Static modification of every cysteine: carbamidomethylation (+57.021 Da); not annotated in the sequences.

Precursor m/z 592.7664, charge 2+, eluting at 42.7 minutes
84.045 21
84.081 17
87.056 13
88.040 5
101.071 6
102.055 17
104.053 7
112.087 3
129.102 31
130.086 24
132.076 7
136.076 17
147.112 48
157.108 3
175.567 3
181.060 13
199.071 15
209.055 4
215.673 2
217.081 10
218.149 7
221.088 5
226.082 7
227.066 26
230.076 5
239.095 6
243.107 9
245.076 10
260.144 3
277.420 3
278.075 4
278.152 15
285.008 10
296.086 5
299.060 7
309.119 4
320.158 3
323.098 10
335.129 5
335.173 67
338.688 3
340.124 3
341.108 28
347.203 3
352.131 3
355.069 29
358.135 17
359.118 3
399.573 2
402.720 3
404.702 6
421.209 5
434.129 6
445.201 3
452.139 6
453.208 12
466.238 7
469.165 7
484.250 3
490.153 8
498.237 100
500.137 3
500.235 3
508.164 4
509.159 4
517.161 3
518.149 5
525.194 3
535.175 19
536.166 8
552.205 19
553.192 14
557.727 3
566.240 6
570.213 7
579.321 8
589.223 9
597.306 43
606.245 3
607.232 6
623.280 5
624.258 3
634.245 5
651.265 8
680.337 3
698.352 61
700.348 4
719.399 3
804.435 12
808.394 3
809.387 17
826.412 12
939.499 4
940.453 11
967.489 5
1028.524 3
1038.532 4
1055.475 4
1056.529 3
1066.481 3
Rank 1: EDNQTVYGMK - very high
Modifications: none; Elemental formula: C49H77N13O19S; Bonds covered: 9 of 9; Source protein: Spore coat protein (BATR1942_02180, A0ABM5LUP9); Taxon: Bacillus atrophaeus
Fragment matches: {"84.05": "immonium E-18", "84.08": "immonium K-17", "87.06": "immonium N", "88.04": "immonium D", "101.07": "immonium Q", "102.06": "a1", "104.05": "immonium M", "129.10": "y1-18", "130.09": "y1-17", "136.08": "immonium Y", "147.11": "y1", "217.08": "a2", "227.07": "b2-18", "230.08": "internal DN", "243.11": "internal NQ", "245.08": "b2", "260.14": "y2-18", "278.15": "y2", "320.16": "internal VYG", "335.17": "y3", "341.11": "b3-18", "352.13": "internal YGM", "358.14": "internal DNQ", "359.12": "b3", "404.70": "y7-18(2+)", "421.21": "internal TVYG", "469.17": "b4-18", "498.24": "y4", "570.21": "b5-18", "597.31": "y5", "680.34": "y6-18", "698.35": "y6", "808.39": "y7-18", "809.39": "y7-17", "826.41": "y7", "940.45": "y8", "1055.48": "y9"}

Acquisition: Biological source: Bacillus atrophaeus ATCC 9372. The sample: strain: ATCC 9372; material: spores; extract: SDS-PAGE single band, trypsin digest. The protease here was trypsin. The instrument in this experiment was Q Exactive HF.